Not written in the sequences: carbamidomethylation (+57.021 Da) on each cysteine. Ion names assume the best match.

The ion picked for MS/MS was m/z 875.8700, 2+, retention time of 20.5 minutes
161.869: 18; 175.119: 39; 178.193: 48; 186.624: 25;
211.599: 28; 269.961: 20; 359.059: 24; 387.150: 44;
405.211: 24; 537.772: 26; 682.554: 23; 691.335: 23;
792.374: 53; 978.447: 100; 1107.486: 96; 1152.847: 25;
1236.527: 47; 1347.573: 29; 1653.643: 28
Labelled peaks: [(175.12, "y1"), (387.15, "b4"), (405.21, "y3"), (691.34, "y6"), (792.37, "y7"), (978.45, "y9"), (1107.49, "y10"), (1236.53, "y11"), (1347.57, "y12-17")]
Proposed sequence: PSSDQEEGETSAQTER (almost certain)
Modified residues: none
Formula: C67H107N21O34
Matched intensity: 63%
Cleavages seen: 8 of 15
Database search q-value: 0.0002
From protein: E3 ubiquitin-protein ligase AMFR (AMFR, Q9UKV5)
Position in protein: 521-536
Observed mass: 1749.725 Da
Order not fixed by the main ion series: P1-D4, G8-E9, S11-Q13, T14-E15

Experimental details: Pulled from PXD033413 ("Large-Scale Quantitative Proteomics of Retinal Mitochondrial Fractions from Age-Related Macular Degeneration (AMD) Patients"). Sampled organism(s): Homo sapiens. The sample: material: retinal pigment epithelium, organelle-enriched fraction; clinical group: no AMD (Minnesota Grading System stage 1). Digested with trypsin. Analysis was carried out on Orbitrap Fusion Lumos.